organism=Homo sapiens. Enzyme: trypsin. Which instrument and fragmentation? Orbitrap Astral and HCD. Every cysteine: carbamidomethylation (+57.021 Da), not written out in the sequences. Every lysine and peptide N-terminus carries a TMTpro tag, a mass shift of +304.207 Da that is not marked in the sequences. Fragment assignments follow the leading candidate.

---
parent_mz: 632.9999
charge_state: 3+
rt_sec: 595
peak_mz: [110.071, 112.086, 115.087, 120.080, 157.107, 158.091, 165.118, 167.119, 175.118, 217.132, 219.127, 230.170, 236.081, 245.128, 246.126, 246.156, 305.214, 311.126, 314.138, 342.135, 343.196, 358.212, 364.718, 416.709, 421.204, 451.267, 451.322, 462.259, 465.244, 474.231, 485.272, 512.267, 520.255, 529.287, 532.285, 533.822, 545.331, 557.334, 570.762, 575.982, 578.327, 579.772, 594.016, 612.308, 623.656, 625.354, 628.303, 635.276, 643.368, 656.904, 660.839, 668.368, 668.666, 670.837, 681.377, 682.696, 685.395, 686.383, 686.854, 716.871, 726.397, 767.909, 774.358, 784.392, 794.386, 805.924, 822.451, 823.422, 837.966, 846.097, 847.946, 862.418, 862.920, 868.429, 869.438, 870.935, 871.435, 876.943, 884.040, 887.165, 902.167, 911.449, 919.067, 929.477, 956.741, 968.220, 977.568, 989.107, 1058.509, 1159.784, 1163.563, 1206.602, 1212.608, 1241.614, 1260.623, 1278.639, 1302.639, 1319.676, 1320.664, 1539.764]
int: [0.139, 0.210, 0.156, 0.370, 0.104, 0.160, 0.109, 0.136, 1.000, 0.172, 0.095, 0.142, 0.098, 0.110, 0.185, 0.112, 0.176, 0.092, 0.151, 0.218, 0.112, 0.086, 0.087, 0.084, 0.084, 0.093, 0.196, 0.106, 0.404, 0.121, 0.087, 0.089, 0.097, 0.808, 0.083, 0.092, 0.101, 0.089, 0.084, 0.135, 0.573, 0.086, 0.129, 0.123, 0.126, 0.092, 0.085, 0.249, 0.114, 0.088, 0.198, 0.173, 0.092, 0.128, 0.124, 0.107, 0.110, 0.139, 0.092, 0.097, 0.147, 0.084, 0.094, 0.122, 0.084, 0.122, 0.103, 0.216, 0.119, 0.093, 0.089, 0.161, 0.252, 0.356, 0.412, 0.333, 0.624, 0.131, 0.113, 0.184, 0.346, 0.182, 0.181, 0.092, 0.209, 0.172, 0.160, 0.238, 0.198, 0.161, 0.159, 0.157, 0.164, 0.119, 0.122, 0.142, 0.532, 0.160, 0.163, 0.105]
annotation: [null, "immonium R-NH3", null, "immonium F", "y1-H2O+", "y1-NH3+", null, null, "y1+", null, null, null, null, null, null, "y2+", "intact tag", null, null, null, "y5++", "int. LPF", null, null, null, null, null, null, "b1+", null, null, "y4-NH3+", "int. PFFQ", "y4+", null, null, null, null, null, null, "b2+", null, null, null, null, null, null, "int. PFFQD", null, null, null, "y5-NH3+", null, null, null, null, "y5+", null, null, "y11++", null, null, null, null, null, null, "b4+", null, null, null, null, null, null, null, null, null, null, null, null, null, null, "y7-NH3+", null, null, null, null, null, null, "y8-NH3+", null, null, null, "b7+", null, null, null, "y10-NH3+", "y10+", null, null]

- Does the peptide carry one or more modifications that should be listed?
  Nope.

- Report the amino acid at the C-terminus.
  Residue: arginine (R).

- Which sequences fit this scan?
  CLPFFQDRPWAR
Estimated confidence: 0.99

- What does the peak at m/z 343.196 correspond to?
  m/z 343.196 is identified as y5++, representing the last 5 residues (RPWAR), charge 2+.

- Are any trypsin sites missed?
  No site was missed.

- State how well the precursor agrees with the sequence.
  m/z (calc) = 633.0003; error = -0.6 ppm.

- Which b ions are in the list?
  b1, b2, b4 and b7.